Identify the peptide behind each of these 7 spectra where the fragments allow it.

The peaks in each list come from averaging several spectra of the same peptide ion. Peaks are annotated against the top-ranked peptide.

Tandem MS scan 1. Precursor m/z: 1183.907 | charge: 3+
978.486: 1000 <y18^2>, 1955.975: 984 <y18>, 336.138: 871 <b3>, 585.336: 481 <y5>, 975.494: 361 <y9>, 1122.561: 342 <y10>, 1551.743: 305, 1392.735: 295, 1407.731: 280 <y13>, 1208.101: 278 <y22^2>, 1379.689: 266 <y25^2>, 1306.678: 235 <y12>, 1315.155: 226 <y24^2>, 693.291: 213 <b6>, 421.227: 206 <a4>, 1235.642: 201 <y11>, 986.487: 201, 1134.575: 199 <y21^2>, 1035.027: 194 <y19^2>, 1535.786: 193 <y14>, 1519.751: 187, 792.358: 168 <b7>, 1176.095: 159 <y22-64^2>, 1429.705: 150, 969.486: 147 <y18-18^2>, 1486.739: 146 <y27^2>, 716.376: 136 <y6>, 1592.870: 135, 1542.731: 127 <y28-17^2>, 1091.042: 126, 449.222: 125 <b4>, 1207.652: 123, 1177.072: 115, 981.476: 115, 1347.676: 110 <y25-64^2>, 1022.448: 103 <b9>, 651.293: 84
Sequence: MGFIEDVETIM(ox)AQIPEGHQTALFSATMPEAIR (high)
Theoretical neutral mass: 3548.6990 Da

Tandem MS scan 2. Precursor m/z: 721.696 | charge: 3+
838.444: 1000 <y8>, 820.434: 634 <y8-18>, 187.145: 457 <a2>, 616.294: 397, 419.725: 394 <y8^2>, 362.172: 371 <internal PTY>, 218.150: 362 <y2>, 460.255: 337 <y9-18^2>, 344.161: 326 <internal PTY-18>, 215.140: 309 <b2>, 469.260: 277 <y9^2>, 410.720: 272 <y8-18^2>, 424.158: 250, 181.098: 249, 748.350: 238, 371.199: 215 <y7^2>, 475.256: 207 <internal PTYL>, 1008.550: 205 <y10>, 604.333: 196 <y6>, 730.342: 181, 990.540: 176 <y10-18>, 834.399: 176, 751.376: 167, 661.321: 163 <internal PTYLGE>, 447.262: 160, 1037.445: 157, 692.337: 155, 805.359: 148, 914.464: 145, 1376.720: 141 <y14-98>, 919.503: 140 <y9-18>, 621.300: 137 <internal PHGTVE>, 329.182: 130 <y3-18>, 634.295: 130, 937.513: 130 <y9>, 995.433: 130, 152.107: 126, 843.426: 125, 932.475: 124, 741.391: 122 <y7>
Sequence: LTPTYLGES(ph)IAVPHGTVEAK (low); LTPTY(ph)LGESIAVPHGTVEAK (very low); LTPT(ph)YLGESIAVPHGTVEAK (very low); LT(ph)PTYLGESIAVPHGTVEAK (very low)

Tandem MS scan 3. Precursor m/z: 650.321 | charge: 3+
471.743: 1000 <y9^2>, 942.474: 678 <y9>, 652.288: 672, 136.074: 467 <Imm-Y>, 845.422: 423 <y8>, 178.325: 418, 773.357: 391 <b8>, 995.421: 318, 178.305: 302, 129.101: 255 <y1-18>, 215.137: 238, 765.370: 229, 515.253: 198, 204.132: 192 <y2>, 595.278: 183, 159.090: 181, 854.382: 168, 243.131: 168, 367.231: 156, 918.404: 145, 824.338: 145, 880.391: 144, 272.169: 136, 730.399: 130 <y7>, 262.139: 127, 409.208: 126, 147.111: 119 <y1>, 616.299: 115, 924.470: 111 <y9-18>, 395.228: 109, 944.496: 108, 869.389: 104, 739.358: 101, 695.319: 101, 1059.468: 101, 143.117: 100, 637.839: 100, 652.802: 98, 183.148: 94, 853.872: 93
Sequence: LN(deam)SAAISDYAPN(deam)GLQVEGK (fairly high)
Theoretical neutral mass: 1947.9426 Da

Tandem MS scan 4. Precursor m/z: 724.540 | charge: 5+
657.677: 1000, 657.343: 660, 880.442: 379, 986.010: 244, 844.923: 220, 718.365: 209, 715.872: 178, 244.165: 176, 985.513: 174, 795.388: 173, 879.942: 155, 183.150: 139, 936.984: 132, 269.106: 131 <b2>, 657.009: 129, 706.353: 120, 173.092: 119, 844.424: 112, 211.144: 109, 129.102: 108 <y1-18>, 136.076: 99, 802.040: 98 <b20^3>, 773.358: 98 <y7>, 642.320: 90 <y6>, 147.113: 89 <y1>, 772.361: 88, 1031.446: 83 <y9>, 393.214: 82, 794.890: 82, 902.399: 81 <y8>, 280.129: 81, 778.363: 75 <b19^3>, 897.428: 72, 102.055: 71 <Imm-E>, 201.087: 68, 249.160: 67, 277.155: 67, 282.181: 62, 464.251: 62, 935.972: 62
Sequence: MHQFDKVEM(ox)VQIVRPEDSM(ox)AALEEMTGHAEK (medium); M(ox)HQFDKVEM(ox)VQIVRPEDSMAALEEMTGHAEK (very low)

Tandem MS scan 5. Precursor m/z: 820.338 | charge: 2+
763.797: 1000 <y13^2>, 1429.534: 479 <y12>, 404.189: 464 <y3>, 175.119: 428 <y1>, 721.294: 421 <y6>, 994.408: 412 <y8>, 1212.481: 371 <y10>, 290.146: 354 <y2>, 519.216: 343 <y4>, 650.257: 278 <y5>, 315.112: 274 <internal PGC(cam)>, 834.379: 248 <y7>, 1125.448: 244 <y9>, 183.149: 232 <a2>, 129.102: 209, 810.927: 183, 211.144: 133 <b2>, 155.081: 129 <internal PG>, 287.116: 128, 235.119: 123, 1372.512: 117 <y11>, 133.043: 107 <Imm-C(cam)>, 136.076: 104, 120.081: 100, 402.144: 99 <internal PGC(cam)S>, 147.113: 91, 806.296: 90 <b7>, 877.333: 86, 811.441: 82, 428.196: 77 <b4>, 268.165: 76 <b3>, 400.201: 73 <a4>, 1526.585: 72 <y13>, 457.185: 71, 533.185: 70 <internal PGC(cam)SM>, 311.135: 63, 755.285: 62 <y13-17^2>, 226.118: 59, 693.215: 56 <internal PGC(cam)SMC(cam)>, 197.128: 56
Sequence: LPGC(cam)SMC(cam)LAMN(deam)NDR (low); LPGC(cam)SMC(cam)LAMNN(deam)DR (low)

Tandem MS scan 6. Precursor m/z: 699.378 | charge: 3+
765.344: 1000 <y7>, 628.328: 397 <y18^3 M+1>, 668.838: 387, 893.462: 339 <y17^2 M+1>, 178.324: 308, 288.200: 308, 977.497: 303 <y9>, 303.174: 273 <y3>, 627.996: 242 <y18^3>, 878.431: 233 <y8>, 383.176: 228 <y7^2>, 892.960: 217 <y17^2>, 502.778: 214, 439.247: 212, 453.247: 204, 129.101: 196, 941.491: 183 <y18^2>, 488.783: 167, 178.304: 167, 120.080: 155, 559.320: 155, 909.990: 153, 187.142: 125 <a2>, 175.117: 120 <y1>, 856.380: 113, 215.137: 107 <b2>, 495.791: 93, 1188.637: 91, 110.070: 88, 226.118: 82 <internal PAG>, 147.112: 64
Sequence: LTPPAGKPM(ox)PIVIPSYN(deam)GAR (fairly high)
Theoretical neutral mass: 2095.1136 Da

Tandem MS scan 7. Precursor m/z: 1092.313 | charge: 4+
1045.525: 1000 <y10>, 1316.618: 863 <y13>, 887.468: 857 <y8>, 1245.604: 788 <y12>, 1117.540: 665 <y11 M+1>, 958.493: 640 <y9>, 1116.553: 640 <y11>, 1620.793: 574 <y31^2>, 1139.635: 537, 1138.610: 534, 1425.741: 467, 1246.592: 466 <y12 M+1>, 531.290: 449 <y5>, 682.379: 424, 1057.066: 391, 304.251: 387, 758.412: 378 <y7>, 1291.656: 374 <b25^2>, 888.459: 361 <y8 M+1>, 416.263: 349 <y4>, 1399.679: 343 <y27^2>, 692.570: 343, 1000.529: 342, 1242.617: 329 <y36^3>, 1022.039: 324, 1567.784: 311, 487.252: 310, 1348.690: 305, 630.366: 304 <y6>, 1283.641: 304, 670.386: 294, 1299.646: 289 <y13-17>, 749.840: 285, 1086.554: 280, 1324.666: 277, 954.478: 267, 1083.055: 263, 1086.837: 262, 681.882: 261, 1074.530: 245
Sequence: LLIN(deam)GELVSGEGEKQPVYNPATGDVLLEIAEASAEQVDAAVR (medium); LLINGELVSGEGEKQPVYN(deam)PATGDVLLEIAEASAEQVDAAVR (very low)

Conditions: The sample originates from Escherichia coli. Ion dissociation was performed by HCD.